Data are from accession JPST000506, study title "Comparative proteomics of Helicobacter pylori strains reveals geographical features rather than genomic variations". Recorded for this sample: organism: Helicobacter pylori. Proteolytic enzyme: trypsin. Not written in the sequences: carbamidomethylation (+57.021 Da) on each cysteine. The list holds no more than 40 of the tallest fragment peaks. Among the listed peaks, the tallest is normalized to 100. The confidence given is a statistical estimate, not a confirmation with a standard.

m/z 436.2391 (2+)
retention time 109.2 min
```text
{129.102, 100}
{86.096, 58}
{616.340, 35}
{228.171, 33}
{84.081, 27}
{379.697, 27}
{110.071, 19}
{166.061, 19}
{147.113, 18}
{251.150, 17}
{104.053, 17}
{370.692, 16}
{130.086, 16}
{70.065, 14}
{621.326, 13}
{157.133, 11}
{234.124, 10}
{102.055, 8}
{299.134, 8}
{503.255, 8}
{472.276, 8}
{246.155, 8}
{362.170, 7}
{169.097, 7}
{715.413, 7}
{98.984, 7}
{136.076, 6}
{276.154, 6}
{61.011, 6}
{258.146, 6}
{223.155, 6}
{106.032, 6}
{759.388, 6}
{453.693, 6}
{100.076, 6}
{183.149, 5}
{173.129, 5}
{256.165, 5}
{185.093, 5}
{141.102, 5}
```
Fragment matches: 147.113 = y1, 276.154 = y2, 621.326 = y5, 379.697 = y6++, 251.150 = b2, 129.102 = y1-H2O, 130.086 = y1-NH3, 258.146 = y2-H2O, 503.255 = y4-NH3, 370.692 = y6-H2O++, 223.155 = a2, 84.081 = imm K-NH3, 86.096 = imm L/I, 102.055 = imm E, 104.053 = imm M, 110.071 = imm H
Putative peptide: IHTMLEK [firm]
Calculated mass: 870.4633 Da
Matched intensity: 61%
Bond coverage: 4 of 6
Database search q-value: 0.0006
Protein: Arginine--tRNA ligase (argS, P56128)
Position in protein: 430-436
Order not shown by the fragments: T3-L5